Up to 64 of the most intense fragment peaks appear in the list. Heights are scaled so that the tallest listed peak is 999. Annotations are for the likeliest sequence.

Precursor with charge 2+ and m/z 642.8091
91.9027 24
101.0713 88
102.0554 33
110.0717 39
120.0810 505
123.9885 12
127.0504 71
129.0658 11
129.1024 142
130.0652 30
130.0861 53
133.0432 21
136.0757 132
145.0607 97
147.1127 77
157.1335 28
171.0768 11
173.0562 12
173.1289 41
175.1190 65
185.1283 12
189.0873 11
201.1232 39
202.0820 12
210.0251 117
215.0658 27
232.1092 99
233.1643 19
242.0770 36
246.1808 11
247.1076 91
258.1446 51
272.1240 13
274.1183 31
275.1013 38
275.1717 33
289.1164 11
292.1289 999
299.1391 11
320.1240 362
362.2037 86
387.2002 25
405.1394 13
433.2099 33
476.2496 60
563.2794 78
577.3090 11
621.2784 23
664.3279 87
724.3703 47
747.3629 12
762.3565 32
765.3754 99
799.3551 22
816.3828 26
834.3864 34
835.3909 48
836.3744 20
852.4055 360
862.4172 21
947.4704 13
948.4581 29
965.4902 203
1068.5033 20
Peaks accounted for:
101.07	immonium Q
120.08	immonium F
129.10	y_1-H2O
130.09	y_1-NH3
145.06	a_1
147.11	y_1
171.08	int ST-H2O
173.06	b_1
173.13	int LS-CO
189.09	int ST
201.12	int LS
202.08	int SN
258.14	y_2-NH3
275.17	y_2
289.12	int SNS
292.13	a_2
320.12	b_2
362.20	y_3
433.21	b_3
476.25	y_4
563.28	y_5
664.33	y_6
747.36	y_7-H2O
765.38	y_7
852.41	y_8
948.46	y_9-NH3
965.49	y_9
Plausible peptides:
1. [Carbamidomethyl]-DFLSTTSNSQK 0.70
2. D[Carbamidomethyl]FLSTTSNSQK 0.20
Neutral mass: 1283.604 Da

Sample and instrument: Cleavage enzyme: trypsin. MS/MS on Q Exactive HF, fragmentation by HCD.